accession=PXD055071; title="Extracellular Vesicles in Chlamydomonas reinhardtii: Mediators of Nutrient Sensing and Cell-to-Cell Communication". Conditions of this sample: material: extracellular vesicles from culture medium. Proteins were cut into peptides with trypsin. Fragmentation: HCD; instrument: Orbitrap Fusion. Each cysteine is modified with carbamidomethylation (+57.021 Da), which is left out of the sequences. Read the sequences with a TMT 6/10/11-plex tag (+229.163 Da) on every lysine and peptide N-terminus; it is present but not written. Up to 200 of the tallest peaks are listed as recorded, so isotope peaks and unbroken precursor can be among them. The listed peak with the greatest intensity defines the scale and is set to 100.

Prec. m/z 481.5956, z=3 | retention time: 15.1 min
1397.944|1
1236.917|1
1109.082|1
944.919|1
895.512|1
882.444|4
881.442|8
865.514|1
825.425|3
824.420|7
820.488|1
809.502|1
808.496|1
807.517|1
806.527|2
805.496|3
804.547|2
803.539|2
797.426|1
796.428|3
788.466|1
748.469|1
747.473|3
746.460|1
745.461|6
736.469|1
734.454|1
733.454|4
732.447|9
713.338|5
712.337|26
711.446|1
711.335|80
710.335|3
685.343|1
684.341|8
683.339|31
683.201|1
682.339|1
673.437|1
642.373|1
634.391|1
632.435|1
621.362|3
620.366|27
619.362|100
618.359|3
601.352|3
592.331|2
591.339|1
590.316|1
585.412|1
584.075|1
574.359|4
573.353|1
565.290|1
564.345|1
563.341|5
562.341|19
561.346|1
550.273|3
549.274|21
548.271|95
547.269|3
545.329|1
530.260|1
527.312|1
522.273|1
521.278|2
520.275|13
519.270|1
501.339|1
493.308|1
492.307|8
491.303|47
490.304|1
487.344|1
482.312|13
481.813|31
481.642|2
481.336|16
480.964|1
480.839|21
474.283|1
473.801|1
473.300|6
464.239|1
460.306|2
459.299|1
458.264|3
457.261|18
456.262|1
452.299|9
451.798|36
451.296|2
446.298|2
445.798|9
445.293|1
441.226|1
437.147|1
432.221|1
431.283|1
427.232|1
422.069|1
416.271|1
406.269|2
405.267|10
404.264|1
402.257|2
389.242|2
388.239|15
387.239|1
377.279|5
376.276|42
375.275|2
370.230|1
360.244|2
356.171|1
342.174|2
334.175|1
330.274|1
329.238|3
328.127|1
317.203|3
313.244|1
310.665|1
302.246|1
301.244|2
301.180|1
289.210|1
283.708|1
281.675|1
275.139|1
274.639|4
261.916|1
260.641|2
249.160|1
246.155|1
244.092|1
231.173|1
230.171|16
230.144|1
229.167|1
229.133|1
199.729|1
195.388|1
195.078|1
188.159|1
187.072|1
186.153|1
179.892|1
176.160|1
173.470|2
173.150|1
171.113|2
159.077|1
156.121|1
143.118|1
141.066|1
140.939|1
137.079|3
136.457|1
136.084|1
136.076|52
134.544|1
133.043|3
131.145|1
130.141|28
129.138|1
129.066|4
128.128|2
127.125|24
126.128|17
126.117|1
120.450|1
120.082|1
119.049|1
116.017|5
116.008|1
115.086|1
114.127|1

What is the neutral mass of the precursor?
Take the m/z, subtract 1.00728, multiply what remains by 3, and you get 1441.765 Da.

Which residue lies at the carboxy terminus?
Lysine (K).

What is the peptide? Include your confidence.
SACYLGADK
Estimated confidence: 99%

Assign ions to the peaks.
619.36 → y4
548.27 → b3
711.34 → b4
136.08 → imm. Y
491.30 → y2
376.28 → y1
683.34 → a4
130.14 → reporter ion
620.37 → y4 iso1
712.34 → b4 iso1
127.13 → reporter ion
549.27 → b3 iso1
562.34 → y3
126.13 → reporter ion
230.17 → cleaved tag
388.24 → b2
520.28 → a3
732.45 → y5
684.34 → a4 iso1
881.44 → b6
492.31 → y2 iso1
824.42 → b5
713.34 → b4 iso2
377.28 → y1 iso1
563.34 → y3 iso1
129.07 → GA internal
733.45 → y5 iso1
882.44 → b6 iso1
317.20 → b1
137.08 → imm. Y iso1
133.04 → imm. C(cam)
550.27 → b3 iso2
796.43 → a5
825.43 → b5 iso1
601.35 → y4-H2O
171.11 → LG internal
521.28 → a3 iso1
360.24 → a2
128.13 → reporter ion
389.24 → b2 iso1
685.34 → a4 iso2
131.15 → reporter ion
187.07 → AD internal
797.43 → a5 iso1
231.17 → cleaved tag iso1
129.14 → reporter ion
493.31 → y2 iso2
159.08 → AD-CO internal
301.18 → y4-H2O^2
244.09 → GAD internal
734.45 → y5 iso2
246.16 → y2^2
370.23 → b2-H2O
530.26 → b3-H2O
895.51 → y6
281.68 → y3^2
334.18 → YLG internal
519.27 → y7-H2O^2
126.12 → reporter ion
564.35 → y3 iso2
289.21 → a1
143.12 → LG-CO internal

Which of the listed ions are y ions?
y1, y2, y3, y4, y5 and y6.

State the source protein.
Uncharacterized protein (CHLRE_09g392867v5, A0A2K3DCH9), residues 2295 to 2303 (shared; other genes: 1).

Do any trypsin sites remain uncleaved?
No site was missed.